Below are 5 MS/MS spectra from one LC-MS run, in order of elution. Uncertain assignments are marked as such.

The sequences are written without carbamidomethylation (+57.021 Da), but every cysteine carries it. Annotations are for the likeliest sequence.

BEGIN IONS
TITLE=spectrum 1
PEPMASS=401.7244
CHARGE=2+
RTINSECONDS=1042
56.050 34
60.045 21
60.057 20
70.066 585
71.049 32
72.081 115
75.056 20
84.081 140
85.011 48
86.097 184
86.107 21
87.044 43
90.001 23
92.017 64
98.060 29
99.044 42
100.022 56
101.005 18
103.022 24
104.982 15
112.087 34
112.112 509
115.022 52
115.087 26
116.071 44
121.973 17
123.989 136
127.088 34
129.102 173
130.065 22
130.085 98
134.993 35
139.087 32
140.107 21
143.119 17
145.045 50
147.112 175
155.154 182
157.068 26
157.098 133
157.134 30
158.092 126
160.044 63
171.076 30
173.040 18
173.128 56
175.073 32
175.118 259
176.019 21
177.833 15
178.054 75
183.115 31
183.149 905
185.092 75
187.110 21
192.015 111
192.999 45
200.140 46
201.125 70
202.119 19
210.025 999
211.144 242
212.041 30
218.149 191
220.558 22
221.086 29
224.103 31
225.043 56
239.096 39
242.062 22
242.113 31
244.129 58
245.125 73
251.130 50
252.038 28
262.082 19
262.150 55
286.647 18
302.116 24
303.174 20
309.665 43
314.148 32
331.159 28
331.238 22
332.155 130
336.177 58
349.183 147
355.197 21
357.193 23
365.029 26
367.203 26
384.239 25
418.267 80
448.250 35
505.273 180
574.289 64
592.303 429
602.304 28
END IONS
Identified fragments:
175.118,y1
262.150,y2
349.183,y3
448.250,y4
505.273,y5
592.303,y6
140.107,b1
211.144,b2
355.197,b4
158.092,y1-NH3
245.125,y2-NH3
332.155,y3-NH3
574.289,y6-H2O
112.112,a1
183.149,a2
244.129,internal SGV
331.159,internal SGVS
60.045,Imm-S
72.081,Imm-V
86.097,Imm-L/I
112.087,Imm-R-NH3
Rank 1: [Delta:H(2)C(2)]-LASGVSSR (good, 85%)
Calculated monoisotopic mass: 801.4345 Da

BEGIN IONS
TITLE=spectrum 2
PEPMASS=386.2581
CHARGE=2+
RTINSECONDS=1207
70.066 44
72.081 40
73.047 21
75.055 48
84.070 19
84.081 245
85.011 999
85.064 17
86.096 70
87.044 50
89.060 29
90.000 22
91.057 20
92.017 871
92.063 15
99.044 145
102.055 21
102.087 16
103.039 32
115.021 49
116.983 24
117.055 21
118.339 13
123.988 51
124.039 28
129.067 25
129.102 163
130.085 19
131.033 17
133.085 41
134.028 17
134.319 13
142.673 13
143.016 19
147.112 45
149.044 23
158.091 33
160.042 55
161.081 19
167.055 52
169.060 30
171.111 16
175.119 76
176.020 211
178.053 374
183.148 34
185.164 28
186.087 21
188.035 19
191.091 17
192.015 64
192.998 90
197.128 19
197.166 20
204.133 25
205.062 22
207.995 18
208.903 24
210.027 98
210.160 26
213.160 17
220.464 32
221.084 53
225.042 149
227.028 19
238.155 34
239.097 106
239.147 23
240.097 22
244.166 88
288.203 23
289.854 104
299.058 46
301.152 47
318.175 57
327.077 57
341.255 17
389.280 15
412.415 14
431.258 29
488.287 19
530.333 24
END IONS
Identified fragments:
147.112,y1
204.133,y2
318.175,y3
431.258,y4
530.333,y5
341.255,b3
129.102,y1-H2O
130.085,y1-NH3
301.152,y3-NH3
72.081,Imm-V
84.081,Imm-K-NH3
86.096,Imm-L/I
Rank 1: KLVINGK (fair, 65%)

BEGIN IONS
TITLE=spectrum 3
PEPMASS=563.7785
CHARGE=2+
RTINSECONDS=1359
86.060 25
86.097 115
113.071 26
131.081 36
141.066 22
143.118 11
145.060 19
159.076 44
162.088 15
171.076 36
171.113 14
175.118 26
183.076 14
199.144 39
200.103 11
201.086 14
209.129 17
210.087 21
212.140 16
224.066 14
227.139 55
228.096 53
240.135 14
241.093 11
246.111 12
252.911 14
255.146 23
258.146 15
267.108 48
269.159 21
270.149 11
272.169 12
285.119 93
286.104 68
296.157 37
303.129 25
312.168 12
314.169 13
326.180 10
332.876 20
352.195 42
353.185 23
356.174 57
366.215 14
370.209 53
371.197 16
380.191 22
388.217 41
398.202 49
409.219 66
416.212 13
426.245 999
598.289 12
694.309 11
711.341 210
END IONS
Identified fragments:
175.118,y1
272.169,y2
426.245,y4
598.289,y6
711.341,y7
356.174,y7++
159.076,b2
246.111,b3
303.129,b4
416.212,b5
255.146,y2-NH3
312.168,y3-NH3
409.219,y4-NH3
694.309,y7-NH3
141.066,b2-H2O
228.096,b3-H2O
285.119,b4-H2O
398.202,b5-H2O
131.081,a2
388.217,a5
143.118,internal GL-CO
145.060,internal SG
171.076,internal P[Oxidation]G
171.113,internal GL
199.144,internal LP[Oxidation]-CO
227.139,internal LP[Oxidation]
240.135,internal SGL-H2O
258.146,internal SGL
286.104,internal P[Oxidation]GD
86.097,Imm-L/I
Rank 1: GTSGLP[Oxidation]GDPGPR (good, 90%)
Formula: C46H75N15O18
Calculated monoisotopic mass: 1125.5415 Da

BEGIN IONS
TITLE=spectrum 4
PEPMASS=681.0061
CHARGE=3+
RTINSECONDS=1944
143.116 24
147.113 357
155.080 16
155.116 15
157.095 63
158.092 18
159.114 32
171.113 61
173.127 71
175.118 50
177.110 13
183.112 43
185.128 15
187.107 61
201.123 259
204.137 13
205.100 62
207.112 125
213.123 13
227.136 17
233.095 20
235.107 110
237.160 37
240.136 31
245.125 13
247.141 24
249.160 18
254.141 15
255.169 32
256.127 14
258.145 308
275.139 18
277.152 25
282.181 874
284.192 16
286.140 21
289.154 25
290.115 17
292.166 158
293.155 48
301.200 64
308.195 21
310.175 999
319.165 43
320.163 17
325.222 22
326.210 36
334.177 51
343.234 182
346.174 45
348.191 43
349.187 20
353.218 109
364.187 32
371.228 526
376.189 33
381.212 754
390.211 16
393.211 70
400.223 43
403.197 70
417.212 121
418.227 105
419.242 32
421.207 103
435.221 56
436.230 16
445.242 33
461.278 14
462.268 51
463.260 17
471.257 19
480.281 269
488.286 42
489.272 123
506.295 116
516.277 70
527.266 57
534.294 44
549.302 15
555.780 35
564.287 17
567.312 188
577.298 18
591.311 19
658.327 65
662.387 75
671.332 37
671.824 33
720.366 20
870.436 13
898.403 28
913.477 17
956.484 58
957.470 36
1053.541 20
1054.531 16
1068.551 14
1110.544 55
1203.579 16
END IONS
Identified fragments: no assignments
Rank 1: unidentified

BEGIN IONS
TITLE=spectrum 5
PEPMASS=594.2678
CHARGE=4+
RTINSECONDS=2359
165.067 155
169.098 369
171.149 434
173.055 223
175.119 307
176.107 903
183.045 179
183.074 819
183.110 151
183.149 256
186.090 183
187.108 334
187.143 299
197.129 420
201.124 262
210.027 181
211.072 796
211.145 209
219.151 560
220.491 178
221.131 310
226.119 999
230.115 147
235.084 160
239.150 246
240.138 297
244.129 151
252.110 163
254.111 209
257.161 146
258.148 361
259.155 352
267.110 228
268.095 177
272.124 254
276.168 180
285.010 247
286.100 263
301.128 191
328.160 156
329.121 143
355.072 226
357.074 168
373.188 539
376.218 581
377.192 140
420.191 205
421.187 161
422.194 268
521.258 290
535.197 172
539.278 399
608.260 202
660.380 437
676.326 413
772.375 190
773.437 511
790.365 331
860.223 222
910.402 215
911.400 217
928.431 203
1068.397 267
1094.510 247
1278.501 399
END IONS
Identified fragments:
376.218,y3
539.278,y4
226.119,y5+++
173.055,b2
272.124,b3
257.161,y2-H2O
258.148,y2-NH3
772.375,y6-H2O
254.111,b3-H2O
244.129,a3
Rank 1: GDVFTCSVMHEALHNHYTQK (tentative, 50%)

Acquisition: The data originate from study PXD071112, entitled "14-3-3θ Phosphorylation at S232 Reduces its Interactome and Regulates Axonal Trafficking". The sample was obtained from Mus musculus. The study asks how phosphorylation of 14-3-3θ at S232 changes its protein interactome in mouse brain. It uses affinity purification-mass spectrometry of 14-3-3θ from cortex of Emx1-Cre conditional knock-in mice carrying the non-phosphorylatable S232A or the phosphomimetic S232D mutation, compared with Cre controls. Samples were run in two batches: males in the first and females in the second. Experimental condition: material: cerebral cortex; genotype: 14-3-3θ S232A knock-in; sex: male; time: 3 months of age; extract: anti-14-3-3θ immunoprecipitation. Cleavage enzyme: trypsin. The mass spectrometer used was LTQ Orbitrap Velos, with HCD as the fragmentation method.